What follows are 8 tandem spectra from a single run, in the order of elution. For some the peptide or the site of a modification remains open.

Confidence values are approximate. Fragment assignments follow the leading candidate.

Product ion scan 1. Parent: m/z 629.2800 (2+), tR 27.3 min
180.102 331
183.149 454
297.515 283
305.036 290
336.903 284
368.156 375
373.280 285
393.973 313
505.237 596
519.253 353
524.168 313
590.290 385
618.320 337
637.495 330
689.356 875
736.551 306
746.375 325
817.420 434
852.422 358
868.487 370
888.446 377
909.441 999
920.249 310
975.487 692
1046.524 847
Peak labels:
ion	m/z
y5+	505.237
y6+	618.320
y7+	689.356
y8+	852.422
y9+	909.441
Plausible peptides: {"NSM[+15.9949]GYALSGGER": "strong"}
Matched intensity: 29% | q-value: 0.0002 | Protein match: ABC transporter, ATP-binding protein (CT1901, Q8KB88)

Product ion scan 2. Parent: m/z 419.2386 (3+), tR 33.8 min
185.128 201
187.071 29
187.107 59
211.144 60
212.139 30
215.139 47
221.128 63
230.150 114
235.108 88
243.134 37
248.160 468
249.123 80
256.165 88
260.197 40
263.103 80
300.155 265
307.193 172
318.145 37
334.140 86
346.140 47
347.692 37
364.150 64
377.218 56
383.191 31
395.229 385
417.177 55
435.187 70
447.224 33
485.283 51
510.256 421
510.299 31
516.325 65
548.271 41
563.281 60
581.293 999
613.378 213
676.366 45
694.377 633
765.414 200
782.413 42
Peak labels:
ion	m/z
y5+	516.325
y6+	613.378
y6++	307.193
Plausible peptides: {"EALESLPGVGRK": "weak"}
Further peaks fit a co-eluting peptide: AALADFTK (2+, m/z 418.73): y2+ 248.160, b3+ 256.165, y3+ 395.229, y4+ 510.256, y5+ 581.293, y6+ 694.377, y7+ 765.414

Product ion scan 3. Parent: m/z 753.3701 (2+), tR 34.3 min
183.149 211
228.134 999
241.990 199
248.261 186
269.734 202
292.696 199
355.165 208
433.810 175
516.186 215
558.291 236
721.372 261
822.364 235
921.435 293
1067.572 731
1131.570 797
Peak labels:
ion	m/z
y8+	822.364
y9+	921.435
y11+	1131.570
b3+	228.134
y6-CH4SO+	558.291
y11-CH4SO+	1067.572
p-CH4SO++	721.372
Plausible peptides: {"VAGM[+15.9949]PLVEAAM[+15.9949]EGAK": "strong"}
Matched intensity: 69% | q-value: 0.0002 | Protein match: Multidrug resistance protein, AcrB/AcrD family (CT1287, Q8KCX0)

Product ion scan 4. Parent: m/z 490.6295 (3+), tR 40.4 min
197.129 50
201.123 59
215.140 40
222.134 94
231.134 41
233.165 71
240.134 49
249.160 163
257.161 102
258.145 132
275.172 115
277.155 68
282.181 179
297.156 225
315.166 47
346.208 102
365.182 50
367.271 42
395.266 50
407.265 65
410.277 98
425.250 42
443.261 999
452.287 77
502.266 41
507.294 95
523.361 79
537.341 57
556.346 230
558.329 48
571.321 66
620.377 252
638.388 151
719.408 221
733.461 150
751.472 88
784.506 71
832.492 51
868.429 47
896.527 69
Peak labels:
ion	m/z
y2+	275.172
y3+	346.208
y4+	443.261
y4++	222.134
y5+	556.346
y6+	719.408
y7+	832.492
b6+	638.388
b7+	751.472
y2-H2O+	257.161
y2-NH3+	258.145
y4-H2O+	425.250
b5-H2O+	507.294
b6-H2O+	620.377
b7-H2O+	733.461
b8-H2O+	896.527
a2+	201.123
LY-CO internal	249.160
LY internal	277.155
PAL internal	282.181
PAQ internal	297.156
PALL internal	395.266
KPAL internal	410.277
PALLY internal	558.329
Plausible peptides: {"EVKPALLYLPAQK": "very strong"}
Matched intensity: 81% | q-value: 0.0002 | Protein match: Protease IV (sppA, Q8KBY8)

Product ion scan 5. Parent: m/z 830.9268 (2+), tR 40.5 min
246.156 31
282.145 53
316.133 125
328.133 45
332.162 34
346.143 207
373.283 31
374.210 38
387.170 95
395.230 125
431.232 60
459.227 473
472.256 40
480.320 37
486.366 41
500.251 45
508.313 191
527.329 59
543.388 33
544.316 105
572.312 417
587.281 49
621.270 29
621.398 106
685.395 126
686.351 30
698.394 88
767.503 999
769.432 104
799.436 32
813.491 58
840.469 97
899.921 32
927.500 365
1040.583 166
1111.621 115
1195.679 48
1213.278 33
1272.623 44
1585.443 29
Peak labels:
ion	m/z
y2+	246.156
y5+	527.329
y7+	698.394
y8+	769.432
y9+	840.469
y10+	927.500
y11+	1040.583
y12+	1111.621
b3+	332.162
b6+	621.270
PAM[+15.9949] internal	316.133
PAM[+15.9949]A internal	387.170
PAM[+15.9949]AI internal	500.251
PAM[+15.9949]AIS internal	587.281
Plausible peptides: {"FSPAM[+15.9949]AISAAGNPALAR": "very strong"}
Matched intensity: 29% | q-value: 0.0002 | Protein match: beta-N-acetylhexosaminidase (nagA, Q8KAN2)

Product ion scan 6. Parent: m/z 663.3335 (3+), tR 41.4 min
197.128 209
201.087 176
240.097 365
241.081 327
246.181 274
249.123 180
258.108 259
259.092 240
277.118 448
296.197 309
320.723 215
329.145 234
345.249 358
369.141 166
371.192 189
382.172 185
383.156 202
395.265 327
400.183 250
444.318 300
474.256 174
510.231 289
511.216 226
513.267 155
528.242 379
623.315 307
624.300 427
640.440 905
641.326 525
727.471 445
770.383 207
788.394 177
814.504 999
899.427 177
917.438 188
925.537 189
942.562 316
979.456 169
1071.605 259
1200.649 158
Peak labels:
ion	m/z
y4+	474.256
y8-CH4SO+	979.456
Plausible peptides: {"IGVVDYGKIFQM[+15.9949]M[+15.9949]PETK": "weak"}
Further peaks fit a co-eluting peptide: QAAEQLFEEQSSPVVVVK (3+, m/z 663.35): y2+ 246.181, y3+ 345.249, b4+ 400.183, y4+ 444.318, b5+ 528.242, y6+ 640.440, b6+ 641.326, y7+ 727.471, b7+ 788.394, y8+ 814.504, b8+ 917.438, y9+ 942.562, y10+ 1071.605, y11+ 1200.649

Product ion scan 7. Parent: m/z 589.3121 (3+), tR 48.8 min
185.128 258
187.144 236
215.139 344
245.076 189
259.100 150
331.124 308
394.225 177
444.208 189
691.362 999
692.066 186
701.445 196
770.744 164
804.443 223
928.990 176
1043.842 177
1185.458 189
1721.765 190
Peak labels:
ion	m/z
y6+	691.362
y7+	804.443
b2+	185.128
TND internal	331.124
ITND internal	444.208
Plausible peptides: {"LAVGYTLDEITNDITK": "weak"}

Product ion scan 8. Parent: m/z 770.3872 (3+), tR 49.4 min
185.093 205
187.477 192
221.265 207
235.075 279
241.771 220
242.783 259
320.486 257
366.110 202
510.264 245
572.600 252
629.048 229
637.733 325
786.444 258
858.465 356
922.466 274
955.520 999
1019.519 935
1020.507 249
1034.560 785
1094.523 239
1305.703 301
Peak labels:
ion	m/z
y8+	922.466
y9+	1019.519
y9++	510.264
y8-CH4SO+	858.465
y9-CH4SO+	955.520
Plausible peptides: {"FGDISASIPAPSFPSLDM[+15.9949]ATIR": "weak"}

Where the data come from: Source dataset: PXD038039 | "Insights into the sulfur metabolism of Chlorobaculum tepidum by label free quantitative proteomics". In terms of species, the sample is from Chlorobaculum tepidum TLS. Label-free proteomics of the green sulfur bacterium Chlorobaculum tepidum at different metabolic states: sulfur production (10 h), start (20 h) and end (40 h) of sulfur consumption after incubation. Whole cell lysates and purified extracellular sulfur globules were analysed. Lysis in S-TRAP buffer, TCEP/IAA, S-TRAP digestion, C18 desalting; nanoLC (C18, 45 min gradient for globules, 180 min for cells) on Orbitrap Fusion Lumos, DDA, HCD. The sample: material: extracellular sulfur globules; time: 20 hours post incubation. Digestion protease: trypsin. Peptides were fragmented with HCD.